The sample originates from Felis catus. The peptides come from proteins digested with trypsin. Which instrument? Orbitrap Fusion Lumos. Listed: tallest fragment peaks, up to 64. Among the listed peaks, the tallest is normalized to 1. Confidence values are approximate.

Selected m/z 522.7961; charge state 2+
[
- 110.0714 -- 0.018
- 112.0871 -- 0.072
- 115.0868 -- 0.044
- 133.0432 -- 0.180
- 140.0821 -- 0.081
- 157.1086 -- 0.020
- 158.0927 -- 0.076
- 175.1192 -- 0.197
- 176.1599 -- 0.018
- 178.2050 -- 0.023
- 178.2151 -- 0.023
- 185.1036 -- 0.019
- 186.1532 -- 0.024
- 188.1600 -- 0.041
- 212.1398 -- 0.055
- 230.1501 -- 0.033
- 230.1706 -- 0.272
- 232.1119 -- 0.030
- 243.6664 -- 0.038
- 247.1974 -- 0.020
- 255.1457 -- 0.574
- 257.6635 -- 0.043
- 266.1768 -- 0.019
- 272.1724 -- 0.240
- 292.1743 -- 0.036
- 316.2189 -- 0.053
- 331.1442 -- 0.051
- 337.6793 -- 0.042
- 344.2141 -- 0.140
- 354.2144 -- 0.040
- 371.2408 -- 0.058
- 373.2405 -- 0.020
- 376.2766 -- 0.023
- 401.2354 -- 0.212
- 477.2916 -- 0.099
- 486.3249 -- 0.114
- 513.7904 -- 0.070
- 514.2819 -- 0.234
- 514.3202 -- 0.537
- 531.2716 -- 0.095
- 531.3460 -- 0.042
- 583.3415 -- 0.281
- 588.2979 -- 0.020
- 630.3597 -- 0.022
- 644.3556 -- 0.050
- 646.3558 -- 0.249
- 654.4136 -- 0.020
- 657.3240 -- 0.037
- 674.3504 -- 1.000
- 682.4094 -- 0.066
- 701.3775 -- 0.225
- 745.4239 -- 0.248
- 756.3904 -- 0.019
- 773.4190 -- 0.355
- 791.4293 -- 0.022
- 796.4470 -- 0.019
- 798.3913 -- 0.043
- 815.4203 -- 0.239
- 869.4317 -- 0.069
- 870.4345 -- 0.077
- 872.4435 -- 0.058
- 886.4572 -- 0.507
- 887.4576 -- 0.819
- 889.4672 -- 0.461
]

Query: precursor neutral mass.
1043.578 Da, where the mass equals 2 times (m/z − 1.00728).

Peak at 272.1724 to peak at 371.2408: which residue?
A gap of 99.0684 fits valine (V), residue mass 99.0684.

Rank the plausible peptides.
[TMT6plex]-NGLC[Carbamidomethyl]VPR
How sure: firm, 99%
Next best: nothing close

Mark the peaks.
- y1, 175.1192
- y2, 272.1724
- y3, 371.2408
- y4, 531.2716
- y5, 644.3556
- y6, 701.3775
- b1, 344.2141
- b2, 401.2354
- b3, 514.3202
- b4, 674.3504
- b5, 773.4190
- y1-H2O, 157.1086
- y1-NH3, 158.0927
- y2-NH3, 255.1457
- y3-NH3, 354.2144
- b4-NH3, 657.3240
- b5-NH3, 756.3904
- a1, 316.2189
- a2, 373.2405
- a3, 486.3249
- a4, 646.3558
- a5, 745.4239
- p-H2O²⁺, 513.7904
- p-NH3²⁺, 514.2819
- int. GLC[Carbamidomethyl], 331.1442
- Imm-R-NH3, 112.0871
- Imm-C(cam), 133.0432
- cleaved tag, 230.1706

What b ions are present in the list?
b1, b2, b3, b4 and b5.